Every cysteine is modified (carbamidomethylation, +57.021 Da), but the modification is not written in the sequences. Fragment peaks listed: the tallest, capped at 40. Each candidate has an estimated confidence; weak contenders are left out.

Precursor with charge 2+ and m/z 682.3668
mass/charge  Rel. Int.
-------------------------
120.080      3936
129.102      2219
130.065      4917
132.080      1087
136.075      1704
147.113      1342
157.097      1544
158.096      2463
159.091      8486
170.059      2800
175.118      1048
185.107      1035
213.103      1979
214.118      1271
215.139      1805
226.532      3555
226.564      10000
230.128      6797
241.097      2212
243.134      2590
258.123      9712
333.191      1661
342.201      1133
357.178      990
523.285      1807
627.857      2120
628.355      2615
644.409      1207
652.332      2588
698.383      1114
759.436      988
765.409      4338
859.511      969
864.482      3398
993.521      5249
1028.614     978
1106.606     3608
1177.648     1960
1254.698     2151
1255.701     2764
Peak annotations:
mz,ion
129.102,y1-H2O
136.075,immonium Y
147.113,y1
159.091,immonium W
215.139,internal-IE-CO
230.128,a2
243.134,internal-IE
258.123,b2
342.201,internal-IEV
357.178,internal-IEN
523.285,y4
652.332,y5
765.409,y6
864.482,y7
993.521,y8
1106.606,y9
1177.648,y10
Interpretation: WAIEVIENYVK
Match probability: 0.99
Modified residues: none | Theoretical neutral mass: 1362.7184 Da | Mass error: +0.5 ppm | Explained intensity: 52% | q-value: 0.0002 | Taxon: Fervidobacterium changbaicum

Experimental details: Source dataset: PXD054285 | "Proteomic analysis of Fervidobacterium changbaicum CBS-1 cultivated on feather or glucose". The sample comes from Fervidobacterium changbaicum. The proteins underwent trypsin digestion. Source instrument: Orbitrap Exploris 480.